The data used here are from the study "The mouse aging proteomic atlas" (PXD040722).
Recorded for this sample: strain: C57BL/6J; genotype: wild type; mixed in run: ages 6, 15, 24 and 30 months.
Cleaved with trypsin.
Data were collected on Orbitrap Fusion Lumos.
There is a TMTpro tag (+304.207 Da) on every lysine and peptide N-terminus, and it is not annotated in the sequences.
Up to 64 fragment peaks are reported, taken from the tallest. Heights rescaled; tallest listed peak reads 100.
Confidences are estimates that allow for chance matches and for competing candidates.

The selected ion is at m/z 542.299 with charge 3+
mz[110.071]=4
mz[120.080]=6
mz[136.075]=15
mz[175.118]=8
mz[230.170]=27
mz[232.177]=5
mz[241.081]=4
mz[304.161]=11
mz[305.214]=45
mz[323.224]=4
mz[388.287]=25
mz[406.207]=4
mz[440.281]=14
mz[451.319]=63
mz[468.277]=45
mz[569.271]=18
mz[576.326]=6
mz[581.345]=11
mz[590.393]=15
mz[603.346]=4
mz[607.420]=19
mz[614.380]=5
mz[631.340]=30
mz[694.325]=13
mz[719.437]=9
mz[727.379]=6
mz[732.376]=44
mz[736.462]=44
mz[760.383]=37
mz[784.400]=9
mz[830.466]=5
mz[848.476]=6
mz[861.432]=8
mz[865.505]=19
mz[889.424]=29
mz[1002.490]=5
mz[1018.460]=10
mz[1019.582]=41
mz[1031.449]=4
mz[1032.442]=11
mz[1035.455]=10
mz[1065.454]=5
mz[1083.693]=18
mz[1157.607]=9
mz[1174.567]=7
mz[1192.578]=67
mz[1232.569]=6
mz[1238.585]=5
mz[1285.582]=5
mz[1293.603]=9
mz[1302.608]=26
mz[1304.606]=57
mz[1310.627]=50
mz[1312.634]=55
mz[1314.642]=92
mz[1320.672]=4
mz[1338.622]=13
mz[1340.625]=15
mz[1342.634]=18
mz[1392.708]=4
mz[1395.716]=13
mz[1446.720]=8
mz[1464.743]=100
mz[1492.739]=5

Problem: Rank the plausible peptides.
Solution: YYEEERK (prob. 0.99)

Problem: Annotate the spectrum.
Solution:
| m/z | ion |
|---|---|
| 451.32 | y1 |
| 305.21 | tag ion |
| 468.28 | b1 |
| 736.46 | y3 |
| 760.38 | b3 |
| 631.34 | b2 |
| 889.42 | b4 |
| 607.42 | y2 |
| 865.51 | y4 |
| 136.08 | Y immonium |
| 590.39 | y2-17 |
| 440.28 | a1 |
| 1018.46 | b5 |
| 1157.61 | y6 |
| 719.44 | y3-17 |
| 861.43 | a4 |
| 1174.57 | b6 |
| 848.48 | y4-17 |
| 603.35 | a2 |